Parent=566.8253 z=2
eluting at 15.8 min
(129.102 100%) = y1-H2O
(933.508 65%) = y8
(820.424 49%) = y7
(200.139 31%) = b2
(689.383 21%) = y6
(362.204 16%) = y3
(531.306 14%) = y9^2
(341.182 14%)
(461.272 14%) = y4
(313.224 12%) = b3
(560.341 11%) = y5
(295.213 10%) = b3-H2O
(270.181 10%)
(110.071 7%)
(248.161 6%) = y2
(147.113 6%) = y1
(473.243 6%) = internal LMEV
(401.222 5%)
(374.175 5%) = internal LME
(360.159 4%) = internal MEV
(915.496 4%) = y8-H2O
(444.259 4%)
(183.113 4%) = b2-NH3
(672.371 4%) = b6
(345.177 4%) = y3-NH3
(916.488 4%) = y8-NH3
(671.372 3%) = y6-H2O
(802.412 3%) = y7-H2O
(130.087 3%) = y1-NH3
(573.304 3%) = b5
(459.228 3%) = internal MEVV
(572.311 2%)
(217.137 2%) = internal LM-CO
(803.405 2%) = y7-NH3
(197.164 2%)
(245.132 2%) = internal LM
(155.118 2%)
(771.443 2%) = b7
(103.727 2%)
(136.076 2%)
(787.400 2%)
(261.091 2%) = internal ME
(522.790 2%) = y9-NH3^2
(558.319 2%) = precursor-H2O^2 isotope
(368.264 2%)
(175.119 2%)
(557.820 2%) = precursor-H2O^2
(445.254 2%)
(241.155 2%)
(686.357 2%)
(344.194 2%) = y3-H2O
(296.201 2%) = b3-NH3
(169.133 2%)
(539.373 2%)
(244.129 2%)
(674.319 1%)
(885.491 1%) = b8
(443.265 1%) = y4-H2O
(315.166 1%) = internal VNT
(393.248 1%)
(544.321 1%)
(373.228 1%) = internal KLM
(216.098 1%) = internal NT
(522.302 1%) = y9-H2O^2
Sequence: AKLMEVVNTK - high
Chemical formula: C49H89N13O15S
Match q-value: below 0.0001
Protein's organism: Akkermansia muciniphila
Precursor neutral mass: 1131.636 Da
Stretches of unproven order: none

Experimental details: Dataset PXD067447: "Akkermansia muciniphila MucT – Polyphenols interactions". The sample was taken from Akkermansia muciniphila ATCC BAA-835. Recorded for this sample: strain: MucT (ATCC BAA-835); material: cells; medium: basal medium; treatment: vehicle control; time: 12 h. Proteins were proteolysed with trypsin. Acquisition details: instrument Orbitrap Exploris 480, fragmentation HCD.